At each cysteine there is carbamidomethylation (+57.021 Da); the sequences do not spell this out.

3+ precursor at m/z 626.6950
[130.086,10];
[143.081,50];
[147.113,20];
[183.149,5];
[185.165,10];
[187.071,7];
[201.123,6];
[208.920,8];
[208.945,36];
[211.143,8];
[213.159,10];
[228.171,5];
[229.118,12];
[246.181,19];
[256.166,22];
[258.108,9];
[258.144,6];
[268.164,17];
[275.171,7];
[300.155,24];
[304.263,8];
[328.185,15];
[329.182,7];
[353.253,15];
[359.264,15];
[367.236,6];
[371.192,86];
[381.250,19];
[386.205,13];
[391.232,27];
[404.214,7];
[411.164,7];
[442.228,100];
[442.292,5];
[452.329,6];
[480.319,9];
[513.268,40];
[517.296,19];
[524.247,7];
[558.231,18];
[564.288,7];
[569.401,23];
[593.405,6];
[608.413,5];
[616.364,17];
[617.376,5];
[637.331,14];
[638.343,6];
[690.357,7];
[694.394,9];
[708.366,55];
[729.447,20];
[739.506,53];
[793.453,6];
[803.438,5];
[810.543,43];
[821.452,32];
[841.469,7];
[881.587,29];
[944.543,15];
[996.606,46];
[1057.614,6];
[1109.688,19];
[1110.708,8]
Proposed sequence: SLHDALAILSQLVLEQK - almost certain, 99%
PTMs: none | Monoisotopic mass: 1877.0622 Da | Mass error: +0.5 ppm | Matched intensity: 35% | Bonds covered: 12 of 16
Fragment matches: 130.086 y1-NH3; 147.113 y1; 201.123 b2; 256.166 int. ALA; 258.144 y2-NH3; 275.171 y2; 300.155 int. DAL; 329.182 int. LSQ; 371.192 int. LEQ; 386.205 y3-H2O; 404.214 y3; 517.296 y4; 524.247 b5; 616.364 y5; 637.331 b6; 690.357 b7-H2O; 708.366 b7; 729.447 y6; 793.453 b15-H2O 2+; 803.438 b8-H2O; 821.452 b8; 944.543 y8; 1057.614 y9

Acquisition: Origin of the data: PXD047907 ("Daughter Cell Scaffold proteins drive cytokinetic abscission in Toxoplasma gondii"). The origin of the sample is Toxoplasma gondii GT1. Sample conditions: material: tachyzoites. Peptides were produced with trypsin as the protease. Instrument of acquisition: Q Exactive.